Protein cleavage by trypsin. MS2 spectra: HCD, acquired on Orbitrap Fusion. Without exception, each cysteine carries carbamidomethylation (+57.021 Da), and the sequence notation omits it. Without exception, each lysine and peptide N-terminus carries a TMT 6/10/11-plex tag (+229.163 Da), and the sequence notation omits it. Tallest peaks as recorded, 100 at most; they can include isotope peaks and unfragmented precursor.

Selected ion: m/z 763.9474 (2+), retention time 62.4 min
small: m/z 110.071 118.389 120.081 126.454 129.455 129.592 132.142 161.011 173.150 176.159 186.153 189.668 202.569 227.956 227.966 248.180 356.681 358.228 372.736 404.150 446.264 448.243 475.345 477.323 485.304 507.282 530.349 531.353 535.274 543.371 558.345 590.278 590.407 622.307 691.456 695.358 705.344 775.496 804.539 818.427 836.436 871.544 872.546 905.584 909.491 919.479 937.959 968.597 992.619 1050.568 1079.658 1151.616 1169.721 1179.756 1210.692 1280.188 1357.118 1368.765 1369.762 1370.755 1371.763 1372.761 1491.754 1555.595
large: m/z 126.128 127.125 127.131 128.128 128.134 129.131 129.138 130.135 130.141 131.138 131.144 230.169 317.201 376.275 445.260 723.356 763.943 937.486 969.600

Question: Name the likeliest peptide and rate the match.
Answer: SMSSTLTLTK (0.99)

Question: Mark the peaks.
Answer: 376.275 y1 | 477.323 y2 | 590.407 y3 | 691.456 y4 | 804.539 y5 | 905.584 y6 | 992.619 y7 | 1079.658 y8 | 1210.692 y9 | 317.201 b1 | 448.243 b2 | 535.274 b3 | 622.307 b4 | 723.356 b5 | 836.436 b6 | 937.486 b7 | 1050.568 b8 | 1151.616 b9 | 705.344 b5-H2O | 818.427 b6-H2O | 919.479 b7-H2O | 507.282 a3 | 695.358 a5 | 909.491 a7 | 763.943 precursor^2 | 230.169 cleaved tag | 126.128 reporter ion | 127.125 reporter ion | 127.131 reporter ion | 128.128 reporter ion | 128.134 reporter ion | 129.131 reporter ion | 129.138 reporter ion | 130.135 reporter ion | 130.141 reporter ion | 131.138 reporter ion | 131.144 reporter ion | 132.142 reporter ion 13C

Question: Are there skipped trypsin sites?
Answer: No missed cleavages.

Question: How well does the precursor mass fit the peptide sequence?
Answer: That is an error of +0.7 ppm, since the calculated m/z is 763.9468.